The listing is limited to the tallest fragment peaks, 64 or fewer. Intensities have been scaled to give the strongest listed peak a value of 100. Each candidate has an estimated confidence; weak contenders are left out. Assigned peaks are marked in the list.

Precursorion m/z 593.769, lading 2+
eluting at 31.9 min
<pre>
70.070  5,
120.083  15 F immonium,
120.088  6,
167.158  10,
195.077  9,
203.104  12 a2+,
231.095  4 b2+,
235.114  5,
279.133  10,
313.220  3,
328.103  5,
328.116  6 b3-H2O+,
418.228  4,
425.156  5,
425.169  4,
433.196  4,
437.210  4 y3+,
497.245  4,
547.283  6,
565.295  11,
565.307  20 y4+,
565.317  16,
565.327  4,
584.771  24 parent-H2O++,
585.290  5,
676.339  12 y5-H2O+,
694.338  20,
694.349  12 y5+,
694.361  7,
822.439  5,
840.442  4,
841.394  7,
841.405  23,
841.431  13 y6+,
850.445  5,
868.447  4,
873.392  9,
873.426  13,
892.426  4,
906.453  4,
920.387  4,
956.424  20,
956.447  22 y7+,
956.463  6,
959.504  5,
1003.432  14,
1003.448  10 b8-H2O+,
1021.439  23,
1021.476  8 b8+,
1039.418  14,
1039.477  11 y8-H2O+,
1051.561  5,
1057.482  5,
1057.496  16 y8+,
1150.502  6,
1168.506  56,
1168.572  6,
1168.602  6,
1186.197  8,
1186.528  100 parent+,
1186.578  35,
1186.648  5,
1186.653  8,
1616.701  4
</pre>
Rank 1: ETDFEKRDF
Certainty: 99%
Runners-up: -
Modified residues: none; Chemical formula: C52H75N13O19; Theoretical neutral mass: 1185.5302 Da; Bond coverage: 7 of 8; Organism: Homo sapiens; Precursor neutral mass: 1185.523 Da; Order taken from the database: R7-D8

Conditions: Species sampled: Homo sapiens. The study asks whether the peptide-editing chaperone tapasin focuses the MHC class I peptide repertoire toward high-affinity ligands. MHC class I peptides were eluted from 721.220 cells engineered to express tapasin and one of three closely related allomorphs: HLA-B*44:02 (tapasin dependent), HLA-B*44:05 (tapasin independent) or HLA-B*44:05 W147A (tapasin dependent). The peptides of each line were fractionated into pools and analysed by mass spectrometry. Recorded for this sample: strain: LCL 721.220; material: B-lymphoblast cell line; genotype: HLA-B*44:02 with tapasin; extract: MHC class I immunoaffinity purified peptides, acid eluted; fraction: 3. The samples were not digested with a protease. The mass spectrometer was TripleTOF 5600.